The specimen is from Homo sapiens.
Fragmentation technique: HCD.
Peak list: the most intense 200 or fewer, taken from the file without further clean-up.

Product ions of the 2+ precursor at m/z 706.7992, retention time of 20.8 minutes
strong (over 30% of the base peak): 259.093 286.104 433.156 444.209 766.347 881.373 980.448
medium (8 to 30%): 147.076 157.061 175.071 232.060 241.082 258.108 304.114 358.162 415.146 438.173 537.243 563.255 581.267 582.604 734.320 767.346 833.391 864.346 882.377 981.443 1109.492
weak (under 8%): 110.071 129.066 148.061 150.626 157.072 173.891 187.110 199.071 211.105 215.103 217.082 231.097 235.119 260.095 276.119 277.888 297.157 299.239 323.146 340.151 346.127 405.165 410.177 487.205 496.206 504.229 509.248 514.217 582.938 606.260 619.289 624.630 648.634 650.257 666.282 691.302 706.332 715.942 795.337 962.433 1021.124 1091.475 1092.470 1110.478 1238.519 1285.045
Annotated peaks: 148.061 (y1 +E) | 276.119 (y2 +Q) | 444.209 (y4 +PA) | 581.267 (y5 +H) | 766.347 (y7 +GQ) | 881.373 (y8 +D) | 980.448 (y9 +V) | 1109.492 (y10 +E) | 1238.519 (y11 +E) | 175.071 (b2 +SS) | 304.114 (b3 +E) | 433.156 (b4 +E) | 258.108 (y2-H2O) | 259.093 (y2-NH3) | 563.255 (y5-H2O) | 864.346 (y8-NH3) | 962.433 (y9-H2O) | 1091.475 (y10-H2O) | 157.061 (b2-H2O) | 286.104 (b3-H2O) | 415.146 (b4-H2O) | 514.217 (b5-H2O) | 147.076 (a2) | 405.165 (a4) | 187.110 (int(VD-CO)) | 199.071 (int(SE-H2O)) | 215.103 (int(VD)) | 217.082 (int(SE)) | 235.119 (int(HP)) | 297.157 (int(PAQ)) | 323.146 (int(GQH)) | 340.151 (int(EEV-H2O)) | 346.127 (int(SEE)) | 358.162 (int(EEV)) | 438.173 (int(DGQH)) | 110.071 (imm. H) | 260.095 (y2-NH3 iso1) | 767.346 (y7 iso1) | 882.377 (y8 iso1) | 981.443 (y9 iso1) | 1092.470 (y10-H2O iso1)
Candidates, best first:
1. SSEEVDGQHPAQE	99%
Mods: none
Precursor mass error: -0.9 ppm
Order not fixed by the main ion series: G7-Q8, P10-A11